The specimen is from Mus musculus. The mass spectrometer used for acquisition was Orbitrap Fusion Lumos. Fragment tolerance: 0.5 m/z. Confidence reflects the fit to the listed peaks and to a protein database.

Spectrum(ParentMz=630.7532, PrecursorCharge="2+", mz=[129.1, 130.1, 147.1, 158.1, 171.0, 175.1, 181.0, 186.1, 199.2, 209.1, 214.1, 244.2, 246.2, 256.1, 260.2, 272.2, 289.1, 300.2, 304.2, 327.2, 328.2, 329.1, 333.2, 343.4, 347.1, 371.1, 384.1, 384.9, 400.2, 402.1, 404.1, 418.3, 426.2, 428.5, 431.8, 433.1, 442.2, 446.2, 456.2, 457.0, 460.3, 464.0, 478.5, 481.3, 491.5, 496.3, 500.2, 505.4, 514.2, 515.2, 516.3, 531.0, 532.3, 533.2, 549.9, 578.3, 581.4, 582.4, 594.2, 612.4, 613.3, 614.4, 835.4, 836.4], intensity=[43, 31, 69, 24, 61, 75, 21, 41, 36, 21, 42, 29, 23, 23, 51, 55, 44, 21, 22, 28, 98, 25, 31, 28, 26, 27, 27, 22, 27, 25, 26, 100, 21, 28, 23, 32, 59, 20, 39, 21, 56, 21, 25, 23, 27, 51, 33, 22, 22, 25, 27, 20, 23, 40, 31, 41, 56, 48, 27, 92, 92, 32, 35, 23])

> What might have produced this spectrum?
S[Phospho]EEEQSSASVK - confident, 99%

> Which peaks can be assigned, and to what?
129.1: y1-18; 147.1: y1; 199.2: b2-98; 246.2: y2; 328.2: b3-98; 333.2: y3; 404.1: y4; 418.3: y8^2; 426.2: b3; 578.3: y6; 581.4: p-98^2; 835.4: y8; 836.4: y8 isotope

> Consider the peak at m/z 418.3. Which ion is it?
m/z 418.3 is labelled y8^2, which refers to the last 8 residues (EQSSASVK), charge 2+.

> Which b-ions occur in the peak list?
b3.

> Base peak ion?
The ion y8^2 gives the peak at m/z 418.3; it corresponds to the last 8 residues (EQSSASVK), charge 2+.

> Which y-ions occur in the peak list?
y1, y2, y3, y4, y6 and y8.